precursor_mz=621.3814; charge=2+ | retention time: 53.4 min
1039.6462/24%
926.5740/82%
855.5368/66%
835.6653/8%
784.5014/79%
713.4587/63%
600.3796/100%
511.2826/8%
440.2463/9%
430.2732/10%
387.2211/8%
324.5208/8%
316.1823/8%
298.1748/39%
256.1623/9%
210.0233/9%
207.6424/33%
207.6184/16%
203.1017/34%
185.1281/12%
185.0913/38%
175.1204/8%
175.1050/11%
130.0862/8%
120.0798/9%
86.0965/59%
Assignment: TTLAAALGLALAR (almost certain)
Monoisotopic mass: 1240.7503 Da; Matched intensity: 88%; Bond coverage: 8 of 12; Protein match: Anion-transporting ATPase (RAM_45410, A0A9R0P726); Protein's organism: Amycolatopsis mediterranei; Order not shown by the fragments: G8-L9, A10-A12
Peaks accounted for: 86.10 [imm L/I] | 175.11 [a2] | 175.12 [y1] | 185.09 [b2-H2O] | 185.13 [internal LA] | 203.10 [b2] | 256.16 [internal LAA] | 298.17 [b3-H2O] | 316.18 [b3] | 387.22 [b4] | 430.27 [y4] | 440.25 [b5-H2O] | 511.28 [b6-H2O] | 600.38 [y6] | 713.46 [y7] | 784.50 [y8] | 855.54 [y9] | 926.57 [y10] | 1039.65 [y11]

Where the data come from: The material is from Amycolatopsis mediterranei S699. Cells lysed in SDS/DTT buffer with heat-freeze cycles and bead beating, acetone/TCA precipitation, trypsin digestion (in-solution or in-gel), nanoLC C18 reversed-phase with data-dependent MS/MS on an Orbitrap. Conditions of this sample: material: cells. Proteins were proteolysed with trypsin. The mass spectrometer used for acquisition was Q Exactive.